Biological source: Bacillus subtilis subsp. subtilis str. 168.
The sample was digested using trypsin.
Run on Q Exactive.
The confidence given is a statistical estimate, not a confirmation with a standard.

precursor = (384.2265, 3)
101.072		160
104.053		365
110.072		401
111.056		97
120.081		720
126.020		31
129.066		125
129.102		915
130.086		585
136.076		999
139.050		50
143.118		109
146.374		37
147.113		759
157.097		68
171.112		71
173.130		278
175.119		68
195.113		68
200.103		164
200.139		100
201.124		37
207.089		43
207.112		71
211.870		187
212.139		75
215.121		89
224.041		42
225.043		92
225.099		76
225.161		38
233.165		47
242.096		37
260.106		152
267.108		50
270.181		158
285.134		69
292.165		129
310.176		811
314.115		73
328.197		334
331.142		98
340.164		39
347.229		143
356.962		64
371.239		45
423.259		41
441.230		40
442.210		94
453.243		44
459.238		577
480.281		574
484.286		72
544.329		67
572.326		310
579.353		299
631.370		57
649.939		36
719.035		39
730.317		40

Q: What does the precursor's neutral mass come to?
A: Subtract 1.00728 from the m/z and multiply the result by 3: 1149.658 Da.

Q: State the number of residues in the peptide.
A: Residues: 10.

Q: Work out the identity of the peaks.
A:
* 101.072 = Imm-Q
* 104.053 = Imm-M
* 129.102 = y1-18
* 130.086 = y1-17
* 136.076 = Imm-Y
* 143.118 = int(GL-28)
* 147.113 = y1
* 157.097 = int(VG)
* 171.112 = int(GL)
* 200.103 = int(AQ)
* 200.139 = b2
* 260.106 = int(QM)
* 270.181 = int(IVG)
* 292.165 = y2-18
* 310.176 = y2
* 328.197 = b3
* 331.142 = int(AQM)
* 423.259 = y3
* 441.230 = b4-18
* 442.210 = b4-17
* 459.238 = b4
* 480.281 = y4
* 544.329 = a5
* 572.326 = b5
* 579.353 = y5

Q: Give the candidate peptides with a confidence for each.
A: KAQMIVGLYK
Reliability: 99%

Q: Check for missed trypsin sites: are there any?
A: 1; cleavage was missed after K1.

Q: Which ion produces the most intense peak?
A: Peak m/z 136.076 -> Imm-Y: the immonium ion of tyrosine.